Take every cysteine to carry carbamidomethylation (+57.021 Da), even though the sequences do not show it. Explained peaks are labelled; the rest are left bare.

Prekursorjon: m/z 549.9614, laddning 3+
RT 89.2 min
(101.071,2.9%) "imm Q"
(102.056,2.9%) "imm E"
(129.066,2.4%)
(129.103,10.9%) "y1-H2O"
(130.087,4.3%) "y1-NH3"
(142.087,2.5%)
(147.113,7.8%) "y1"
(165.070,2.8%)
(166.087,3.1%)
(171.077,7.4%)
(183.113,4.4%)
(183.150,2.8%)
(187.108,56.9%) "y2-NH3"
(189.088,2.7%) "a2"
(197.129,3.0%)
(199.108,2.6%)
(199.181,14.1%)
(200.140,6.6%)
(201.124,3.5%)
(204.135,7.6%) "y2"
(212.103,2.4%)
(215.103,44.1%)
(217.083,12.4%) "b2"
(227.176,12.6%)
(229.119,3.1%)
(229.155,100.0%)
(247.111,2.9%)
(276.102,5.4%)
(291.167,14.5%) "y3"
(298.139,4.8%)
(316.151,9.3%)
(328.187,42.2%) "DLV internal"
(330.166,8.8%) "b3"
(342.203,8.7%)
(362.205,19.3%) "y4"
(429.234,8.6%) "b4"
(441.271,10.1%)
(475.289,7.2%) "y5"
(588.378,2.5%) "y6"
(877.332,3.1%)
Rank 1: TDLVM[Oxidation]QIENLIASGK (0.99)
Calculated monoisotopic mass: 1646.8549 Da | Error: +4.5 ppm | Observed mass: 1646.862 Da

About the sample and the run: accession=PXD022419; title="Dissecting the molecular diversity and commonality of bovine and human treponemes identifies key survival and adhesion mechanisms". Recorded for this sample: material: cell pellet. Enzyme: trypsin. Instrument for these spectra: Q Exactive.